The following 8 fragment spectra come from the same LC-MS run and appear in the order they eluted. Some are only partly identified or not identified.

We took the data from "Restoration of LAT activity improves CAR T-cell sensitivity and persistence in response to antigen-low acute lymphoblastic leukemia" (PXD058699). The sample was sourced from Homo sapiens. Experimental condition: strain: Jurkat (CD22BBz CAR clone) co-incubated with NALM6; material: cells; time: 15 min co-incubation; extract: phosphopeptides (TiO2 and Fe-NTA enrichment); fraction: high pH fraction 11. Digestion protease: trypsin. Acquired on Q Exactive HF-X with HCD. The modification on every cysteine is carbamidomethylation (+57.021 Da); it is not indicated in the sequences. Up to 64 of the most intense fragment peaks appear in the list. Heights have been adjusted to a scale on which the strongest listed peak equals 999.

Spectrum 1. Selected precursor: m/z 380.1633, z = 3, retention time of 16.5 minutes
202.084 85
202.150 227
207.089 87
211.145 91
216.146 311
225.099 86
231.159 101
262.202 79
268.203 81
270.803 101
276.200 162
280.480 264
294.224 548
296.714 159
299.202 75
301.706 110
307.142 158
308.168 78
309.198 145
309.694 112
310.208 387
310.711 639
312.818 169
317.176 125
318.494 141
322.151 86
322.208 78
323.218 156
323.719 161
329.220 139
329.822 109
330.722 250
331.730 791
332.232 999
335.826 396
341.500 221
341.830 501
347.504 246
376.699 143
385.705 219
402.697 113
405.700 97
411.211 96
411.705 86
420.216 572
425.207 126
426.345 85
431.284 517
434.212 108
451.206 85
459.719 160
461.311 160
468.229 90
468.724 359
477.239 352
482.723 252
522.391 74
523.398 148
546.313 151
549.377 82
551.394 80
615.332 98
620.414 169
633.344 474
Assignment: SNS[Phospho]HSDHIR[Label:13C(6)]
Confidence: very strong
Modified residues: phosphorylation on S3 and a heavy SILAC label on R9; Protein: UPF0547 protein C16orf87 (C16orf87, Q6PH81); Protein's organism: Homo sapiens
Fragment ions: [(202.084, "b2"), (216.146, "y3 2+"), (294.224, "y2"), (308.168, "y5-H2O 2+"), (317.176, "y5 2+"), (347.504, "precursor-H3PO4 3+"), (376.699, "y6-H2O 2+"), (385.705, "y6 2+"), (420.216, "y7-H3PO4 2+"), (431.284, "y3"), (477.239, "y8-H3PO4 2+"), (546.313, "y4"), (615.332, "y5-H2O"), (633.344, "y5")]

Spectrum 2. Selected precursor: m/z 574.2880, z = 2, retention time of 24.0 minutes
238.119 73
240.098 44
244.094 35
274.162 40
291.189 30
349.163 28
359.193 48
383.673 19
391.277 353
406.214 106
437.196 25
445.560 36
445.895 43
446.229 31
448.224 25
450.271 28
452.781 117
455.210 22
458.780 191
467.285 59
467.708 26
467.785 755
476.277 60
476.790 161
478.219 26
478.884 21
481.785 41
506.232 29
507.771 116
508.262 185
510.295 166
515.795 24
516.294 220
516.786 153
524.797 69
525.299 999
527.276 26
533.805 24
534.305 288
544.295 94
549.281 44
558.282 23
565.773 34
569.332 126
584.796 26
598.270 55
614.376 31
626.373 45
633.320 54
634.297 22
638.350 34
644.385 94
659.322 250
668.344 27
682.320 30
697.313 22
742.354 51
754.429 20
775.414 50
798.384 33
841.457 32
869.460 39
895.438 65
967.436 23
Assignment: DQR[Label:13C(6)]PSS[Phospho]PIR[Label:13C(6)]
Confidence: strong
Modified residues: a heavy SILAC label on R3, phosphorylation on S6 and a heavy SILAC label on R9; Protein: Zinc finger CCCH domain-containing protein 13 (ZC3H13, Q5T200); Protein's organism: Homo sapiens
Fragment ions: [(244.094, "b2"), (291.189, "internal QR[Label:13C(6)]"), (391.277, "y3"), (406.214, "b3"), (467.785, "y8-H3PO4 2+"), (507.771, "y8-H2O 2+"), (508.262, "y8-NH3 2+"), (525.299, "precursor-H3PO4 2+"), (558.282, "y4"), (565.773, "precursor-NH3 2+"), (644.385, "y6-H3PO4"), (659.322, "b6-H3PO4"), (742.354, "y6"), (869.460, "b8-H3PO4"), (967.436, "b8")]

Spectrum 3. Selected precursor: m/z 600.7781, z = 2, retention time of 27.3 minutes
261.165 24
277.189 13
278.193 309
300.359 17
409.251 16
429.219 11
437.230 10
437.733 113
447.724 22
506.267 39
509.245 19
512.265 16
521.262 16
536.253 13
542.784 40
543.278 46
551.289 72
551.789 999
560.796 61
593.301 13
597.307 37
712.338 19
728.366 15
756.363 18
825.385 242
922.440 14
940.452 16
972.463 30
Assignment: IDR[Label:13C(6)]DSYS[Phospho]PR[Label:13C(6)]
Confidence: very strong
Modified residues: a heavy SILAC label on R3, phosphorylation on S7 and a heavy SILAC label on R9; Protein: Protein SCAF11 (SCAF11, Q99590); Protein's organism: Homo sapiens
Fragment ions: [(261.165, "y2-NH3"), (278.193, "y2"), (437.733, "y7-H3PO4 2+"), (506.267, "b4"), (551.789, "precursor-H3PO4 2+"), (593.301, "b5"), (597.307, "y5-H3PO4"), (712.338, "y6-H3PO4"), (728.366, "a6"), (756.363, "b6"), (825.385, "b7-H3PO4"), (922.440, "b8-H3PO4")]

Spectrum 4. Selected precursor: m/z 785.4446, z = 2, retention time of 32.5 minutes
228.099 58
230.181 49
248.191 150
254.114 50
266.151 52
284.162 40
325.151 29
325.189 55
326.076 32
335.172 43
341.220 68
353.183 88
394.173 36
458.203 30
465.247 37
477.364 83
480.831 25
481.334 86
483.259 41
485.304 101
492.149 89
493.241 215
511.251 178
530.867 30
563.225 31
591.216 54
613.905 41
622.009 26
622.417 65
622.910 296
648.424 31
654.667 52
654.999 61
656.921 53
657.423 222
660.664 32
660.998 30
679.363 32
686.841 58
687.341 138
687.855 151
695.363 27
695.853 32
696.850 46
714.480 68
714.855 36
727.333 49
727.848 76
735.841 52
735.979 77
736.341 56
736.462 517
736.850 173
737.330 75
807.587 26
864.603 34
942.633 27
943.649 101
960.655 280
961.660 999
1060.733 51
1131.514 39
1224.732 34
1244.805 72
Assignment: SAS[Phospho]PSVPGPTK[Label:2H(4)]PK[Label:2H(4)]PK[Label:2H(4)]
Confidence: very strong
Modified residues: phosphorylation on S3, a SILAC label on K11, a SILAC label on K13 and a SILAC label on K15; Protein: Histone-lysine N-methyltransferase 2A (KMT2A, Q03164); Protein's organism: Homo sapiens
Fragment ions: [(228.099, "b3-H3PO4"), (230.181, "y2-H2O"), (248.191, "y2"), (266.151, "internal PSV-H2O"), (284.162, "internal PSV"), (325.151, "b4-H3PO4"), (326.076, "b3"), (353.183, "internal PGPT"), (477.364, "y4"), (481.334, "y9 2+"), (485.304, "internal PGPTK[Label:2H(4)]"), (492.149, "b5-H2O"), (511.251, "b6-H3PO4"), (530.867, "y10 2+"), (591.216, "b6-H2O"), (613.905, "y12-H2O 2+"), (622.910, "y12 2+"), (657.423, "y13-H3PO4 2+"), (736.462, "precursor-H3PO4 2+"), (807.587, "y7"), (864.603, "y8"), (943.649, "y9-H2O"), (961.660, "y9"), (1060.733, "y10"), (1224.732, "b13-H3PO4"), (1244.805, "y12")]

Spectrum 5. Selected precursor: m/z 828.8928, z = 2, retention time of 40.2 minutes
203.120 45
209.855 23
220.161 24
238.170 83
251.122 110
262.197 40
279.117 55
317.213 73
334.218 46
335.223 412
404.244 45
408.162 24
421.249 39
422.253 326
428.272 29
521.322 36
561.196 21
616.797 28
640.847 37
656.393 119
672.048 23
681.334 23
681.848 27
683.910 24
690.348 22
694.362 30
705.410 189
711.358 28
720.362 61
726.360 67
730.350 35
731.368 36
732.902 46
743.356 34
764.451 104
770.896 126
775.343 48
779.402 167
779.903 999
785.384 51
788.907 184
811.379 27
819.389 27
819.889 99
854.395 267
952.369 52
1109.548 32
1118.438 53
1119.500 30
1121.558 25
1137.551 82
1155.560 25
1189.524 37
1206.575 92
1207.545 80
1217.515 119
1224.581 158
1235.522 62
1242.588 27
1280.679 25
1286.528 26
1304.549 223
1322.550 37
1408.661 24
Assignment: FMEQSR[Label:13C(6)]S[Phospho]PSVSPSK[Label:2H(4)]
Confidence: strong
Also possible: FMEQS[Phospho]R[Label:13C(6)]SPSVSPSK[Label:2H(4)] - very weak
Positional isomers that this scan does not fully resolve.
Modified residues: a heavy SILAC label on R6, phosphorylation on S7 and a SILAC label on K14; Protein: Syndetin (VPS50, Q96JG6); Protein's organism: Homo sapiens
Fragment ions (first sequence): [(220.161, "y2-H2O"), (238.170, "y2"), (251.122, "a2"), (279.117, "b2"), (317.213, "y3-H2O"), (335.223, "y3"), (404.244, "y4-H2O"), (408.162, "b3"), (422.253, "y4"), (521.322, "y5"), (616.797, "y11-NH3 2+"), (640.847, "y12-H3PO4 2+"), (705.410, "y7"), (779.903, "precursor-H3PO4 2+"), (819.889, "precursor-H2O 2+"), (854.395, "b7-H3PO4"), (952.369, "b7"), (1118.438, "b9-H2O"), (1121.558, "y10"), (1137.551, "b10-H3PO4"), (1217.515, "b10-H2O"), (1224.581, "b11-H3PO4"), (1235.522, "b10"), (1280.679, "y12-H3PO4"), (1304.549, "b11-H2O"), (1322.550, "b11"), (1408.661, "b13-H3PO4")]

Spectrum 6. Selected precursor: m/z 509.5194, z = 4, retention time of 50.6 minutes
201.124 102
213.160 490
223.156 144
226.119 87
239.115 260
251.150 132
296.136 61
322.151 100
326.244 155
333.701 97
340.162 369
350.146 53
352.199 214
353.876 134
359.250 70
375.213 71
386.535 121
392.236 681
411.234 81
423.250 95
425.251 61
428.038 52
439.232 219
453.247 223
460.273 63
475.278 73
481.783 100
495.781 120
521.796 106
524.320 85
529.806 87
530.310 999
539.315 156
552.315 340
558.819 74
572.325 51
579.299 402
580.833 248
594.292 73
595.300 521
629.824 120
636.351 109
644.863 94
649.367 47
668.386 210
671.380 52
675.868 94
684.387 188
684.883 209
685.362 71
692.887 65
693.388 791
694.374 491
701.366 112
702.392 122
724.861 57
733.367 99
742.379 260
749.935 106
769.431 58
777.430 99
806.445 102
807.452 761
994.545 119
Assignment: VTTHIPQTPVR[Label:13C(6)]PET[Phospho]PNR[Label:13C(6)]
Confidence: very strong
Modified residues: a heavy SILAC label on R11, phosphorylation on T14 and a heavy SILAC label on R17; Protein: Transcription initiation factor TFIID subunit 3 (TAF3, Q5VWG9); Protein's organism: Homo sapiens
Fragment ions: [(201.124, "b2"), (223.156, "internal HI-CO"), (226.119, "internal PQ"), (239.115, "internal TH"), (251.150, "internal HI"), (322.151, "internal TTH-H2O"), (340.162, "internal TTH"), (352.199, "internal THI"), (359.250, "internal PVR[Label:13C(6)]"), (375.213, "y3-NH3"), (386.535, "y9 3+"), (392.236, "y3"), (411.234, "a4"), (439.232, "b4"), (453.247, "internal TTHI"), (475.278, "y4-H3PO4"), (481.783, "y8-H3PO4 2+"), (524.320, "a5"), (530.310, "y9-H3PO4 2+"), (552.315, "b5"), (579.299, "y9 2+"), (580.833, "y10-H3PO4 2+"), (629.824, "y10 2+"), (644.863, "y11-H3PO4 2+"), (649.367, "b6"), (693.388, "y12-H3PO4 2+"), (701.366, "y6-H3PO4"), (733.367, "y12-H2O 2+"), (742.379, "y12 2+"), (749.935, "y13-H3PO4 2+"), (777.430, "b7")]

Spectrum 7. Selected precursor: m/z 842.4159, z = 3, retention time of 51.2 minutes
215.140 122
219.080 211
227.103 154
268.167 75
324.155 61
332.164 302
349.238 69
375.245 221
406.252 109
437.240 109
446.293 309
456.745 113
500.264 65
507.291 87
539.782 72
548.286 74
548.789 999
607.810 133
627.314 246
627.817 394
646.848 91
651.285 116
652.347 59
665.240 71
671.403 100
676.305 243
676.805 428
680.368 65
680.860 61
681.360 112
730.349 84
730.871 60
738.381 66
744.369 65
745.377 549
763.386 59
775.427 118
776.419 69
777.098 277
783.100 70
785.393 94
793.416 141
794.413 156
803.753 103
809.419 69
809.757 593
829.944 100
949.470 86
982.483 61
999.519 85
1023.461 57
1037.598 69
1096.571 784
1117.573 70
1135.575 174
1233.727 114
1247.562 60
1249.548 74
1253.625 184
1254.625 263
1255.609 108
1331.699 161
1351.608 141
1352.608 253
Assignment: TLTGPK[Label:2H(4)]S[Phospho]PTVS[Phospho]PVPSHNQSPPTK[Label:2H(4)]
Confidence: moderate
Also possible: TLT[Phospho]GPK[Label:2H(4)]SPTVS[Phospho]PVPSHNQSPPTK[Label:2H(4)] - very weak
Positional isomers that this scan does not fully resolve.
Protein: Centrosomal protein of 120 kDa (CEP120, Q8N960); Protein's organism: Homo sapiens
Fragment ions (first sequence): [(215.140, "b2"), (349.238, "y3"), (446.293, "y4"), (456.745, "y8 2+"), (500.264, "y9 2+"), (539.782, "y10-H2O 2+"), (548.789, "y10 2+"), (646.848, "y12 2+"), (651.285, "internal PSHNQS"), (671.403, "b7-H3PO4"), (681.360, "y13-H3PO4 2+"), (730.349, "y13 2+"), (775.427, "y7"), (809.757, "precursor-H3PO4 3+"), (829.944, "y16-H3PO4 2+"), (949.470, "b9-H2O"), (982.483, "y9-NH3"), (999.519, "y9"), (1096.571, "y10"), (1135.575, "b11-H3PO4"), (1331.699, "b13-H3PO4")]

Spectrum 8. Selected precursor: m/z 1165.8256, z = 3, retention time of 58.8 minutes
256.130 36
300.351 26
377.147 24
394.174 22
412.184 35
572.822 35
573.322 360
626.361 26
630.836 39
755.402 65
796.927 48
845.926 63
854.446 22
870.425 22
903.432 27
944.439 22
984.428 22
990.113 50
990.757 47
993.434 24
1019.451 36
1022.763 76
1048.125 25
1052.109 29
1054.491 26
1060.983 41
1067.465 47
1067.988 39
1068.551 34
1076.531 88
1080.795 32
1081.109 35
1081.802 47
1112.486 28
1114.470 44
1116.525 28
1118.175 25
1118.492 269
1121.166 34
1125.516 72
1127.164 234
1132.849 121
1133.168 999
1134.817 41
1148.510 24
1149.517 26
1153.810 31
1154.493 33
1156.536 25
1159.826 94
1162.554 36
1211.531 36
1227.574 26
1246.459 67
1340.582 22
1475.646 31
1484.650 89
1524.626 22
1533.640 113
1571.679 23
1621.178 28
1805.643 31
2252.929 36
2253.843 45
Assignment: GPTSSPCEEEGDEGEEDR[Label:13C(6)]TS[Phospho]DLR[Label:13C(6)]DEASSVTR[Label:13C(6)]
Confidence: weak
Also possible: GPTSSPCEEEGDEGEEDR[Label:13C(6)]T[Phospho]SDLR[Label:13C(6)]DEASSVTR[Label:13C(6)] - weak
Positional isomers that this scan does not fully resolve.
Protein: Zinc finger CCCH domain-containing protein 18 (ZC3H18, Q86VM9); Protein's organism: Homo sapiens
Fragment ions (first sequence): [(256.130, "b3"), (412.184, "b5-H2O"), (573.322, "y10 2+"), (626.361, "y6"), (630.836, "y11 2+"), (755.402, "y7"), (796.927, "y14-H3PO4 2+"), (845.926, "y14 2+"), (854.446, "y15-H3PO4 2+"), (870.425, "y8"), (903.432, "y15 2+"), (1060.983, "y18 2+"), (1076.531, "y19-H3PO4 2+"), (1114.470, "y29 3+"), (1125.516, "y19 2+"), (1133.168, "precursor-H3PO4 3+"), (1159.826, "precursor-H2O 3+"), (1162.554, "y21-H3PO4 2+"), (1211.531, "y21 2+"), (1246.459, "b12"), (1340.582, "y23 2+"), (1484.650, "y26-H3PO4 2+"), (1524.626, "y26-H2O 2+"), (1533.640, "y26 2+"), (1571.679, "y28-H3PO4 2+"), (1805.643, "b17")]